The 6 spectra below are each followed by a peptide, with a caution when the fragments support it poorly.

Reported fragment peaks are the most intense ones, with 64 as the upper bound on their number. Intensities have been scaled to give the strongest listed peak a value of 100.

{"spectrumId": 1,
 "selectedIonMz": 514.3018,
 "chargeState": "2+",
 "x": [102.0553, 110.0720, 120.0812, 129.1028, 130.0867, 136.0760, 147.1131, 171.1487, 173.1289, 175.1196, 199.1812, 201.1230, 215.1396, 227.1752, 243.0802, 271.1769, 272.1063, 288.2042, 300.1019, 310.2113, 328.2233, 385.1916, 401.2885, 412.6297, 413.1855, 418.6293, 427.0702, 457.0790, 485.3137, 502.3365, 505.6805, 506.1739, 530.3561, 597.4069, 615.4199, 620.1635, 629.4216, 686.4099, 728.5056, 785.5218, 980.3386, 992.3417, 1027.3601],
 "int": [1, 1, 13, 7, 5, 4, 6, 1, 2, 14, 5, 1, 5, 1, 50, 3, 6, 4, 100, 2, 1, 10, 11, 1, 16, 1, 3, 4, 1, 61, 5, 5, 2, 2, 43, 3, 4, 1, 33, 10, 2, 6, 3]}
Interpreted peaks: no assignments
ID: not identified
Precursor neutral mass: 1026.589 Da

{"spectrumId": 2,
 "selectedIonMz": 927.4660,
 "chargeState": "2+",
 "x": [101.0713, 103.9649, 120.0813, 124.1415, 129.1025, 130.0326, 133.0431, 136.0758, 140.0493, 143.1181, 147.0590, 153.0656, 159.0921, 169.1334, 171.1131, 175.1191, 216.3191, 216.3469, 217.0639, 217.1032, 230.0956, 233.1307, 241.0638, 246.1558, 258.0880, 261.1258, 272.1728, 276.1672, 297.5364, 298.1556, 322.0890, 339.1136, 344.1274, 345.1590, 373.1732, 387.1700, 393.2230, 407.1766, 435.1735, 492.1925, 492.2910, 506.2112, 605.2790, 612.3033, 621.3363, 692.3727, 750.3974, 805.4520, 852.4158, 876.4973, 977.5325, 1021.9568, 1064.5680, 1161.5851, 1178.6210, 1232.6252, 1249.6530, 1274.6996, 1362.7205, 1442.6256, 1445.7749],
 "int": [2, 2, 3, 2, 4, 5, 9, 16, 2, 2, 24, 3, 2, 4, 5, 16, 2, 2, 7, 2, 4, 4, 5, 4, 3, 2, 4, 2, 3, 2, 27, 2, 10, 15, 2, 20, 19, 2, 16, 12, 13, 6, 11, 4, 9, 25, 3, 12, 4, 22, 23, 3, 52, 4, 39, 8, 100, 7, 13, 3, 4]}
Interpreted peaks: no assignments
ID: unidentified
Precursor neutral mass: 1852.917 Da

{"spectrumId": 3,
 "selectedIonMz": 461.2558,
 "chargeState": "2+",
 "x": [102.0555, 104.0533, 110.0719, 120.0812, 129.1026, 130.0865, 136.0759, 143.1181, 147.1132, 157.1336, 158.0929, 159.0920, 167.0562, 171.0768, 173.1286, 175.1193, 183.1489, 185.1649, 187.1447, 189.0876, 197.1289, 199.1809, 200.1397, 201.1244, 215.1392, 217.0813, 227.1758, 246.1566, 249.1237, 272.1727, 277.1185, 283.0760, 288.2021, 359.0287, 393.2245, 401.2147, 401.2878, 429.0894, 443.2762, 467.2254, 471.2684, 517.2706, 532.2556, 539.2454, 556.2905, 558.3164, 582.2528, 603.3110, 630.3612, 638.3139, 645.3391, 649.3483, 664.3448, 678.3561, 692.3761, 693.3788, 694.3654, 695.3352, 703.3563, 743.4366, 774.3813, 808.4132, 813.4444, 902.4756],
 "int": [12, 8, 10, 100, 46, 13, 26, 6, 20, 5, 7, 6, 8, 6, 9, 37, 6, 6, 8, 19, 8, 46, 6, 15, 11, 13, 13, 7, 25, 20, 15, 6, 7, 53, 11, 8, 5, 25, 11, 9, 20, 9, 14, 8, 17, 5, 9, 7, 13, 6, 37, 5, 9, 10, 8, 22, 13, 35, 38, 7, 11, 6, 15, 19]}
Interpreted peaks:
175.12 → y1
467.23 → y3
582.25 → y4
695.34 → y5
808.41 → y6
227.18 → b2
158.09 → y1-NH3
199.18 → a2
102.06 → E immonium
136.08 → Y immonium
ID: LLLDYER
How sure: 0.60
Competing matches: LLLDEYR (0.25)
More than one peptide fits the precursor and some of the fragments.
Precursor neutral mass: 920.497 Da

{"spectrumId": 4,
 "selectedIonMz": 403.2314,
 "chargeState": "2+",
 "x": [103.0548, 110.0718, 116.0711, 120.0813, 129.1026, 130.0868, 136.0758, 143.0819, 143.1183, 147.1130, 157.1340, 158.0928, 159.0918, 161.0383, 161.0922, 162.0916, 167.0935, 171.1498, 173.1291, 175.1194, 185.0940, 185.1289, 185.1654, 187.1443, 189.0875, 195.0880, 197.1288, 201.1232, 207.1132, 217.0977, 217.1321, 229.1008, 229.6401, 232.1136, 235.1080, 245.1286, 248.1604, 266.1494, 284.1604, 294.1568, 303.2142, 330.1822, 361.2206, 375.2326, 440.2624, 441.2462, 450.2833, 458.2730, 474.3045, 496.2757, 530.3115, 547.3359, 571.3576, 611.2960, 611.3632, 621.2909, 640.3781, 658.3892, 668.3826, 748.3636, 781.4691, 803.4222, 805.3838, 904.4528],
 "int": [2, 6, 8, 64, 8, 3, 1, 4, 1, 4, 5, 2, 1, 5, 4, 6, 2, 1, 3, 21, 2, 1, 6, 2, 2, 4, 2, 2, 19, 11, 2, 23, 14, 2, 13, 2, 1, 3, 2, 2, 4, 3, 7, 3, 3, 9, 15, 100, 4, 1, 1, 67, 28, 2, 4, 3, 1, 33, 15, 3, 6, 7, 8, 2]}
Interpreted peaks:
175.12 → y1
361.22 → y3
458.27 → y4
229.64 → y4^2
571.36 → y5
658.39 → y6
235.11 → b2
158.09 → y1-NH3
440.26 → y4-H2O
441.25 → y4-NH3
640.38 → y6-H2O
217.10 → b2-H2O
330.18 → b3-H2O
207.11 → a2
173.13 → internal SL-CO
185.09 → internal PS
201.12 → internal SL
266.15 → internal PSV-H2O
284.16 → internal PSV
120.08 → F immonium
ID: FSLPSVR
How sure: 0.95
Competing matches: none in contention
Mods: none
Theoretical neutral mass: 804.4494 Da
Explained intensity: 57%
Backbone bonds with an ion: 5 of 6
Precursor neutral mass: 804.448 Da

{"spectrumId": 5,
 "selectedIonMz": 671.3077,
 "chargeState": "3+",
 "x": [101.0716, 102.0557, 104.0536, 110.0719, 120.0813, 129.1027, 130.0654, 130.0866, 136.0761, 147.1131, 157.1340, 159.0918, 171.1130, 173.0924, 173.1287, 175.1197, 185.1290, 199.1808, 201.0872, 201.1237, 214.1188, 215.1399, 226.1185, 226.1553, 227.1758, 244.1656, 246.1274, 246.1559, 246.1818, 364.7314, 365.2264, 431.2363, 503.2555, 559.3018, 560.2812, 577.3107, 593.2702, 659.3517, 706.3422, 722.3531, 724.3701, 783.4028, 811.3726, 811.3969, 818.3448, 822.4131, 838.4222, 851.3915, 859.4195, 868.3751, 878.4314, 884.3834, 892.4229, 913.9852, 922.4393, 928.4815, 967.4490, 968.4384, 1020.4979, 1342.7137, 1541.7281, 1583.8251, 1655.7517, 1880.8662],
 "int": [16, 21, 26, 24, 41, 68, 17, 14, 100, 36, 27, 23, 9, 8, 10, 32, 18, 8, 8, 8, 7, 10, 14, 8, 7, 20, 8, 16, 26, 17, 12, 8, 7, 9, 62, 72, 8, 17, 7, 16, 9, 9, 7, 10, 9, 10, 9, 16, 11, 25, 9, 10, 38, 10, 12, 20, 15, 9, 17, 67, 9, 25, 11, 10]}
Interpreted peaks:
147.11 → y1
246.18 → y2
1020.50 → y8
560.28 → y9^2
1655.75 → y14
1880.87 → y16
129.10 → y1-H2O
130.09 → y1-NH3
101.07 → Q immonium
102.06 → E immonium
104.05 → M immonium
136.08 → Y immonium
159.09 → W immonium
ID: MPQDGSYNVKDETWDVK
How sure: 0.90
Competing matches: none in contention
Mods: none
Theoretical neutral mass: 2010.8993 Da
Explained intensity: 35%
Backbone bonds with an ion: 6 of 16
Precursor neutral mass: 2010.901 Da

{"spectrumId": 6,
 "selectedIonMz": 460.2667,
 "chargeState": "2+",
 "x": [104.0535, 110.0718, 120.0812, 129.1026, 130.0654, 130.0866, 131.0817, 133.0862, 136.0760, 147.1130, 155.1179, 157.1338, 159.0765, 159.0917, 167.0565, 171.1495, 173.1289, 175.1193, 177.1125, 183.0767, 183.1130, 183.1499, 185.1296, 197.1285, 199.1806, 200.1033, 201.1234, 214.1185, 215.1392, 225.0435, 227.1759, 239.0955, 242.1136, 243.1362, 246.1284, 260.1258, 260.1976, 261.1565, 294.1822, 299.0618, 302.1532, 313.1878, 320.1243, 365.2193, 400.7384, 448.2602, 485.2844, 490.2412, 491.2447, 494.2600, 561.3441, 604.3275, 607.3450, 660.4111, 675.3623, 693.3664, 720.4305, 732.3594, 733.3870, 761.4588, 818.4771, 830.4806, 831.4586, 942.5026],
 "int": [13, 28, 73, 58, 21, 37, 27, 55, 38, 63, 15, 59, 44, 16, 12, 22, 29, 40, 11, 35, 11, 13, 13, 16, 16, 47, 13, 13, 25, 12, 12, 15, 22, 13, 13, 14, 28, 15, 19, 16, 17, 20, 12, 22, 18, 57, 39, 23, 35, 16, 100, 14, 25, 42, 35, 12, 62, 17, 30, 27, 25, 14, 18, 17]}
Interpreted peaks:
147.11 → y1
294.18 → y2
365.22 → y3
494.26 → y4
607.35 → y5
720.43 → y6
200.10 → b2
313.19 → b3
129.10 → y1-H2O
130.09 → y1-NH3
830.48 → y7-H2O
831.46 → y7-NH3
183.08 → b2-NH3
120.08 → F immonium
ID: AQLLEAFK
How sure: 0.98
Competing matches: none in contention
Mods: none
Theoretical neutral mass: 918.5175 Da
Explained intensity: 29%
Backbone bonds with an ion: 6 of 7
Precursor neutral mass: 918.519 Da

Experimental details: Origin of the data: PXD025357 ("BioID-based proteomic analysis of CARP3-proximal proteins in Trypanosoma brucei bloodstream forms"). Source organism: Trypanosoma brucei. Digestion protease: trypsin. Source instrument: Q Exactive. Fragment m/z values are singly charged equivalents where a charge could be assigned, and as recorded otherwise.